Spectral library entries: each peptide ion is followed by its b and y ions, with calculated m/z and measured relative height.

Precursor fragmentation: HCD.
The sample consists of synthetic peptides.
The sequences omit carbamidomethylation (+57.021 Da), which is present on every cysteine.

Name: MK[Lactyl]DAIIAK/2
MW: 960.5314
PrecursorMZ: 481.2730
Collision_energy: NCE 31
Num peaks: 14
147.113 100 y(1)+
218.150 38 y(2)+
315.695 2 y(6)++
331.234 38 y(3)+
332.164 33 b(2)+
415.753 15 y(7)++
444.318 9 y(4)+
447.191 22 b(3)+
515.355 17 y(5)+
518.228 18 b(4)+
630.382 80 y(6)+
631.312 33 b(5)+
744.396 3 b(6)+
830.498 49 y(7)+

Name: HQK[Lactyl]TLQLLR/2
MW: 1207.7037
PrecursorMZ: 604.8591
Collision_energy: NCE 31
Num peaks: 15
175.119 100 y(1)+
266.125 57 b(2)+
288.203 20 y(2)+
372.242 2 y(6)++
401.287 10 y(3)+
466.241 1 b(3)+
529.346 7 y(4)+
536.330 12 y(8)++
642.430 12 y(5)+
743.477 28 y(6)+
808.431 5 b(6)+
921.515 1 b(7)+
943.594 62 y(7)+
1034.599 4 b(8)+
1071.652 37 y(8)+

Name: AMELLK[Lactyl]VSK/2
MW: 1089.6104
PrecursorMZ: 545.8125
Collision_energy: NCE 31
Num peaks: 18
147.113 21 y(1)+
203.085 80 b(2)+
234.145 32 y(2)+
267.168 1 y(4)++
323.710 3 y(5)++
332.127 35 b(3)+
333.213 30 y(3)+
380.252 3 y(6)++
445.212 10 b(4)+
510.294 5 y(8)++
533.329 51 y(4)+
558.296 3 b(5)+
646.413 62 y(5)+
758.412 2 b(6)+
759.497 57 y(6)+
888.540 100 y(7)+
944.512 1 b(8)+
1019.581 6 y(8)+

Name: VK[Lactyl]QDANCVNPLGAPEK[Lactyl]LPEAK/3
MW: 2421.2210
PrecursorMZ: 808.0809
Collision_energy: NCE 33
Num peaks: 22
147.113 16 y(1)+
218.150 26 y(2)+
300.192 32 b(2)+
307.661 4 b(5)++
364.682 15 b(6)++
428.250 13 b(3)+
444.245 91 y(4)+
492.274 29 y(8)++
527.793 4 y(9)++
543.277 10 b(4)+
557.329 19 y(5)+
614.314 15 b(5)+
661.372 6 y(12)++
728.357 21 b(6)+
757.445 7 y(6)+
886.488 11 y(7)+
983.541 100 y(8)+
1054.578 15 y(9)+
1111.599 61 y(10)+
1224.683 9 y(11)+
1321.736 32 y(12)+
1435.779 5 y(13)+

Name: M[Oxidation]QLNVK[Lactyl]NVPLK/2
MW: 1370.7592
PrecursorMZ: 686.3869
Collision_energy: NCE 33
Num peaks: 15
147.113 53 y(1)+
260.197 9 y(2)+
276.101 43 b(2)+
357.250 93 y(3)+
389.185 34 b(3)+
456.318 11 y(4)+
492.298 9 y(8)++
503.228 10 b(4)+
570.361 14 y(5)+
602.297 10 b(5)+
770.477 36 y(6)+
802.413 3 b(6)+
869.545 19 y(7)+
983.588 100 y(8)+
1096.672 51 y(9)+

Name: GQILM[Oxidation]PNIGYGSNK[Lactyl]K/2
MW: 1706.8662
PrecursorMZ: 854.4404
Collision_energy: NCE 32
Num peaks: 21
147.113 21 y(1)+
186.087 91 b(2)+
299.171 54 b(3)+
347.229 6 y(2)+
412.255 22 b(4)+
461.272 4 y(3)+
548.304 2 y(4)+
559.291 24 b(5)+
605.325 18 y(5)+
705.358 3 y(12)++
768.389 14 y(6)+
770.387 8 b(7)+
825.410 37 y(7)+
883.471 3 b(8)+
938.494 16 y(8)+
940.492 2 b(9)+
1052.537 4 y(9)+
1149.590 100 y(10)+
1247.609 5 b(12)+
1296.625 19 y(11)+
1409.709 2 y(12)+

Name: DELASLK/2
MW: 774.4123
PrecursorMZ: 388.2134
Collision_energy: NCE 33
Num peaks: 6
147.113 100 y(1)+
245.077 73 b(2)+
260.197 54 y(2)+
347.229 74 y(3)+
418.266 92 y(4)+
531.350 83 y(5)+

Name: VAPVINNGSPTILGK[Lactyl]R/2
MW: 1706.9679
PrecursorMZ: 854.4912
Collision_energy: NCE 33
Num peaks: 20
171.113 6 b(2)+
175.119 10 y(1)+
268.166 24 b(3)+
367.234 14 b(4)+
375.235 2 y(2)+
432.257 21 y(3)+
480.318 4 b(5)+
545.341 21 y(4)+
658.425 6 y(5)+
759.472 4 y(6)+
769.438 21 y(14)++
804.957 2 y(15)++
856.525 77 y(7)+
943.557 16 y(8)+
1000.579 46 y(9)+
1114.621 40 y(10)+
1228.664 100 y(11)+
1341.749 58 y(12)+
1440.817 9 y(13)+
1537.870 8 y(14)+

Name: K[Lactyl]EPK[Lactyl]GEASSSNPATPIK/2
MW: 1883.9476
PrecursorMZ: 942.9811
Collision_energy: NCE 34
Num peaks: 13
147.113 33 y(1)+
330.166 34 b(2)+
357.250 96 y(3)+
458.297 28 y(4)+
626.387 48 y(6)+
778.402 100 y(15)++
827.462 13 y(8)+
914.494 13 y(9)+
1001.526 21 y(10)+
1072.563 32 y(11)+
1201.606 15 y(12)+
1258.627 85 y(13)+
1555.796 59 y(15)+

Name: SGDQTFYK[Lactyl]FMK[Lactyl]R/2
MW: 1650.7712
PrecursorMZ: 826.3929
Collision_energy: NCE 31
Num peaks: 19
145.061 6 b(2)+
175.119 100 y(1)+
260.088 23 b(3)+
375.235 10 y(2)+
388.146 17 b(4)+
489.194 20 b(5)+
506.276 31 y(3)+
582.299 4 y(7)++
636.262 1 b(6)+
639.279 4 b(10)++
653.344 35 y(4)+
799.326 4 b(7)+
853.460 27 y(5)+
999.442 1 b(8)+
1016.523 41 y(6)+
1163.592 47 y(7)+
1264.639 14 y(8)+
1392.698 1 y(9)+
1507.725 4 y(10)+

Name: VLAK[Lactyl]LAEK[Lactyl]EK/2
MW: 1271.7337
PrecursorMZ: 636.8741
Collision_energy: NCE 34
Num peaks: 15
147.113 14 y(1)+
213.160 53 b(2)+
276.155 7 y(2)+
284.197 9 b(3)+
476.271 27 y(3)+
484.313 10 b(4)+
495.279 9 y(7)++
530.798 3 y(8)++
597.397 2 b(5)+
605.314 24 y(4)+
676.351 73 y(5)+
789.435 100 y(6)+
989.551 38 y(7)+
1060.589 90 y(8)+
1173.672 10 y(9)+